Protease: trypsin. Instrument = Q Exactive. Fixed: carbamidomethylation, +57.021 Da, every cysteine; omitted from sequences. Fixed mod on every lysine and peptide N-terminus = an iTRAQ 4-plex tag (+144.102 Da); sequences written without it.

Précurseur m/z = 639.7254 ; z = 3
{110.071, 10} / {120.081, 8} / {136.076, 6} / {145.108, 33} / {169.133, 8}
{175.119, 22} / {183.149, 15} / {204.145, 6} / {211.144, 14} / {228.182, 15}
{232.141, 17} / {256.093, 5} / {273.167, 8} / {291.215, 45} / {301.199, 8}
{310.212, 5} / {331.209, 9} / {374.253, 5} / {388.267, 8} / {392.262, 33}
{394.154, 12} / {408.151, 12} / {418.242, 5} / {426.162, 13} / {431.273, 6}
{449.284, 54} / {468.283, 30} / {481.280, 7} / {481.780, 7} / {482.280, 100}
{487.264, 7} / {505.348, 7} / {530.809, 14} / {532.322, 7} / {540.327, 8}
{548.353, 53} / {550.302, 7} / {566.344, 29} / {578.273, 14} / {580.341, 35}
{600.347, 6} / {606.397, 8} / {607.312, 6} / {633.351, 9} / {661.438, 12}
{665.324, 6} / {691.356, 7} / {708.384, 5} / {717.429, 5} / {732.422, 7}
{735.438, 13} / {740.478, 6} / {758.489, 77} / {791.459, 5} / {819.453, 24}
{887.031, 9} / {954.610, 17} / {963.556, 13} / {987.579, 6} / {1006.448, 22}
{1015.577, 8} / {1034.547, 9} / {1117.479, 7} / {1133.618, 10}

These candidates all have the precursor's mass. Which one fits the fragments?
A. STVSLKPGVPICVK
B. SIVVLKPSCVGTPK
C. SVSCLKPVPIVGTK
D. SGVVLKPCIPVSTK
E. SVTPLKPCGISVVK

Option C: SVSCLKPVPIVGTK.

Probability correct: 99%
Annotated peaks:
| m/z | ion |
|---|---|
| 145.108 | intact tag |
| 183.149 | int PI-CO |
| 204.145 | a1 |
| 211.144 | int PI |
| 232.141 | b1 |
| 291.215 | y1 |
| 310.212 | int VPI |
| 331.209 | b2 |
| 374.253 | y2-H2O |
| 392.262 | y2 |
| 418.242 | b3 |
| 431.273 | y3-H2O |
| 449.284 | y3 |
| 468.283 | int PIVGT |
| 482.280 | b6²⁺ |
| 530.809 | b7²⁺ |
| 548.353 | y4 |
| 578.273 | b4 |
| 580.341 | b8²⁺ |
| 633.351 | int SCLK |
| 661.438 | y5 |
| 691.356 | b5 |
| 740.478 | y6-H2O |
| 758.489 | y6 |
| 954.610 | y8 |
| 963.556 | b6 |